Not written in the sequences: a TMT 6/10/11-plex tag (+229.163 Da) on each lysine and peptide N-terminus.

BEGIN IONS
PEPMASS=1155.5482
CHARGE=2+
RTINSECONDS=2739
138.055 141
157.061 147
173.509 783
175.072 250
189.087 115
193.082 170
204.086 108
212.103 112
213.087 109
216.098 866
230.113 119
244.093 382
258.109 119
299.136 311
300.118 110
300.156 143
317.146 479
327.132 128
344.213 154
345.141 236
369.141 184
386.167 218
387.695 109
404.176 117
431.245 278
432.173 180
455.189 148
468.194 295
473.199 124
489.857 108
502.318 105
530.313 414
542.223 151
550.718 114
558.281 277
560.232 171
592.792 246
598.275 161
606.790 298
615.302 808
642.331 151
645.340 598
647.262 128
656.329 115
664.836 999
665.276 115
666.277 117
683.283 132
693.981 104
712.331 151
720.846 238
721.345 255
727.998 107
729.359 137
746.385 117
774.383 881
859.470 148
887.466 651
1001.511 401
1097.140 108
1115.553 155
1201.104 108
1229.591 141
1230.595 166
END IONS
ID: NSVDELNNNVEAVSQTSSSS (99%)
Modified residues: only the fixed ones
Molecular formula: C89[13C]4H153N26[15N]O41
Calculated monoisotopic mass: 2309.0822 Da
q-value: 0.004
Protein: Fibrinogen beta chain (FGB, P02675)
Measured neutral mass: 2309.082 Da
Peptide ends: one end was not made by the enzyme
Residues whose order the peaks leave open: V10-V13, S14-Q15, T16-S18
Peaks accounted for: 774.38 b5; 887.47 b6; 645.34 b4; 317.15 int. SQT; 530.31 b3; 1001.51 b7; 299.14 int. SQT-H2O; 468.19 y5; 431.25 b2; 175.07 y2-H2O; 193.08 y2; 1230.60 b9 13C; 1115.55 b8; 344.21 b1; 859.47 a6; 300.16 int. VEA; 1229.59 b9; 683.28 y7; 404.18 int. SQTS; 746.39 a5; 665.28 y7-H2O; 502.32 a3

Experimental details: Biological source: Homo sapiens. SDS lysis of frozen tumour tissue, pooling per subgroup, trypsin digestion, TMT 4-plex labelling, basic pH RP fractionation into 12 fractions, TiO2 phosphopeptide enrichment; nanoLC-MS/MS on Orbitrap Fusion/Velos, HCD, data-dependent. Sample conditions: material: pituitary tumour tissue; clinical group: non-functioning pituitary tumour; extract: TiO2 phosphopeptide enrichment; tmt channels: non-invasive/non-recurrent (126), invasive (127, 129), recurrent (130); fraction: bRPLC fraction 7. The protein sample was treated with trypsin for digestion. Fragmentation technique: HCD.